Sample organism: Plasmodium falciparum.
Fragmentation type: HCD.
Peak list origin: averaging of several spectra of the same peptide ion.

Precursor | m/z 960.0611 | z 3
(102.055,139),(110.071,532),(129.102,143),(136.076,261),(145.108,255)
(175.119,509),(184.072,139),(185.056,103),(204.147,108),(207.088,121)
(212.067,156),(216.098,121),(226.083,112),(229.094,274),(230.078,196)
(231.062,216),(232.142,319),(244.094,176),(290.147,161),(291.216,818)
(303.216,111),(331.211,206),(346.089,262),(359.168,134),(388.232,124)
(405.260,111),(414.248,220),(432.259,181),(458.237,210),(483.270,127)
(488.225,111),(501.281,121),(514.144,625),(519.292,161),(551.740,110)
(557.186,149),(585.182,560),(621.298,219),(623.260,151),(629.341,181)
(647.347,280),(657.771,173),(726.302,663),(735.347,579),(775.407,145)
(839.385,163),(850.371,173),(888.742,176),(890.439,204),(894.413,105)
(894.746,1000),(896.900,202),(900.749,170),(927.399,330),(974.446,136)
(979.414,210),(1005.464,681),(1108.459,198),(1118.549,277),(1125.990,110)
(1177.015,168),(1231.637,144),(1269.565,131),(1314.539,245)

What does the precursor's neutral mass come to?
Subtract 1.00728 from the m/z and multiply the result by 3: 2877.161 Da.

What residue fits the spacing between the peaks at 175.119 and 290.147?
The distance between the peaks is 115.028, which fits the residue mass of aspartate (D), 115.027.

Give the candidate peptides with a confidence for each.
[iTRAQ4plex]-SVTSQQDDIIHS[Phospho]HEEDNYVS[Phospho]DR [confident]

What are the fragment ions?
imm. E (102.06); imm. H (110.07); imm. Y (136.08); whole tag (145.11); y1 (175.12); a1 (204.15); int. SQ (216.10); int. DN (230.08); int. DD (231.06); b1 (232.14); int. QD (244.09); y2 (290.15); a2 (303.22); b2 (331.21); y3-H3PO4 (359.17); b3-H2O (414.25); b3 (432.26); y4-H3PO4 (458.24); b4-H2O (501.28); b4 (519.29); y5-H3PO4 (621.30); y10-H3PO4++ (623.26); b5-H2O (629.34); b5 (647.35); y6-H3PO4 (735.35); b6 (775.41); y7-H3PO4 (850.37); b7 (890.44); prec-H3PO4+++ (927.40); b16-H3PO4++ (974.45); y8-H3PO4 (979.41); b8 (1005.46); y9-H3PO4 (1108.46); b9 (1118.55); b10 (1231.64)

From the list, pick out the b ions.
b1, b2, b3, b4, b5, b6, b7, b8, b9 and b10.

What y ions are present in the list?
y1 and y2.

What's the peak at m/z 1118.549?
m/z 1118.549 is due to b9, that is, the first 9 residues (SVTSQQDDI), charge 1+.